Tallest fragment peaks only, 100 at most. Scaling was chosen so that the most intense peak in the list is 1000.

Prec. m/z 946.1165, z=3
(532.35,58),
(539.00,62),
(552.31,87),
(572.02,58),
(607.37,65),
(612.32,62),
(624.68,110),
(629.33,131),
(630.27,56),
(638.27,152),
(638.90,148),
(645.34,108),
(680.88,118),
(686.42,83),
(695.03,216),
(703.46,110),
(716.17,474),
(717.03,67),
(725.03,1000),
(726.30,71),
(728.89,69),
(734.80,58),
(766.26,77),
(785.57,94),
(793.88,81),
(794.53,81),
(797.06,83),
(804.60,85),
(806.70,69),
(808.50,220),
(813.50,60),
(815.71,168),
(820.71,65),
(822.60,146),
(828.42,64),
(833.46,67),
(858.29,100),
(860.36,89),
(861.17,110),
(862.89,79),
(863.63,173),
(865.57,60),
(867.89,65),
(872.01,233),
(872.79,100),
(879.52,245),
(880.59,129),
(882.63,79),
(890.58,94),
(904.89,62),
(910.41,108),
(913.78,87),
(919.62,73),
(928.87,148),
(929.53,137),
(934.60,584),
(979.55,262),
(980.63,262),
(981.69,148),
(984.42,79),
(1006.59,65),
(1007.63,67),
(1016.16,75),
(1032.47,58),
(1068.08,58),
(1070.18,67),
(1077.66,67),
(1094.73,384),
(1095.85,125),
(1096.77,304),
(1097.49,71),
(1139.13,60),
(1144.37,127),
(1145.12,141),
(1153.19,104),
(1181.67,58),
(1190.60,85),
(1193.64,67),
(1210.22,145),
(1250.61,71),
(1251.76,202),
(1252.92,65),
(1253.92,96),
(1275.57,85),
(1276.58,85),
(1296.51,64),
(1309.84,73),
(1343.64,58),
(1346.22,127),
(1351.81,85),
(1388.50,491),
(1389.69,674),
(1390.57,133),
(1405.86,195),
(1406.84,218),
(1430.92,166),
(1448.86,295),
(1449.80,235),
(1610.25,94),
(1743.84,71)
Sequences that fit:
1. LMDM(ox)AHQEGMDLPTGVNTAYLNSIAK, probability 0.45
2. LMDMAHQEGM(ox)DLPTGVNTAYLNSIAK, probability 0.40
3. LM(ox)DMAHQEGMDLPTGVNTAYLNSIAK, probability 0.10
Positional isomers that this scan does not fully resolve.
Neutral mass: 2835.328 Da
Fragment ions, assuming the first:
- y14++, 725.03
- b12+, 1388.50
- y14-H2O++, 716.17
- y10+, 1094.73
- b20++, 1096.77
- y14+, 1448.86
- b18++, 979.55
- y9+, 980.63
- y8+, 879.52
- y14+ isotope, 1449.80
- b16++, 872.01
- y7+, 808.50
- b12++, 695.03
- b11++, 638.27
- b17++, 928.87
- y9+ isotope, 981.69
- b15++, 822.60
- b22++, 1210.22
- y8+ isotope, 880.59
- y10+ isotope, 1095.85
- y6+, 645.34
- b21++, 1153.19
- b23++, 1253.92
- b11+, 1275.57
- b11+ isotope, 1276.58
- y13+, 1351.81
- b14++, 793.88
- b16-H2O++, 862.89
- y12+, 1250.61
- y10-NH3+, 1077.66
- y11+, 1193.64
- b15-H2O++, 813.50
- y5+, 532.35

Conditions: Species listed for the study: Bathymodiolus thermophilus and Bathymodiolus azoricus. Recorded for this sample: material: gill tissue. enzyme=trypsin. The fragment scans are low resolution (about ±0.5 m/z).